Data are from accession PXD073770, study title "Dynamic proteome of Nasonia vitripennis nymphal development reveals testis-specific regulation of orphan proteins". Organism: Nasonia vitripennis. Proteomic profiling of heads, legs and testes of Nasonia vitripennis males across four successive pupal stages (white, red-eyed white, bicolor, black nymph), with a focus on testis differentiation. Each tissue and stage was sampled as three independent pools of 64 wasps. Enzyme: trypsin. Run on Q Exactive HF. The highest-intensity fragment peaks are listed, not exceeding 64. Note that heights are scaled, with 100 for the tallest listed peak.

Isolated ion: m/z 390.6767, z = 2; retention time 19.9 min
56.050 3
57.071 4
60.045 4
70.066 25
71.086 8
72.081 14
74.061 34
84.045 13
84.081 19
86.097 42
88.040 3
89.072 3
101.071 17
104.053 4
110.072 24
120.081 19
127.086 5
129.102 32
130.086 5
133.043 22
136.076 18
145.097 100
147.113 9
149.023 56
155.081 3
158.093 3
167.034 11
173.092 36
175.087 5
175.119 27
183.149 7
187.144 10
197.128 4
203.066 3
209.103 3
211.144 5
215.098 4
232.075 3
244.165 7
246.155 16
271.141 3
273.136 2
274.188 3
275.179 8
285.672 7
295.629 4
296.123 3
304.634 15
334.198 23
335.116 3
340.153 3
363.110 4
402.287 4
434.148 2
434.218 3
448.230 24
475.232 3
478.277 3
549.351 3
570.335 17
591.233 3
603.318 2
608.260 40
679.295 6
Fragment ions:
mz,ion
175.119,y1 +R
608.260,y5
304.634,y5^2
679.295,y6 +A
340.153,y6^2
173.092,b2 +TA
158.093,y1-NH3
591.233,y5-NH3
296.123,y5-NH3^2
155.081,b2-H2O
74.061,a1
145.097,a2
434.148,int. GMNM
104.053,M immonium
Proposed sequence: TAGMNMR
Match confidence: likely
Observed mass: 779.339 Da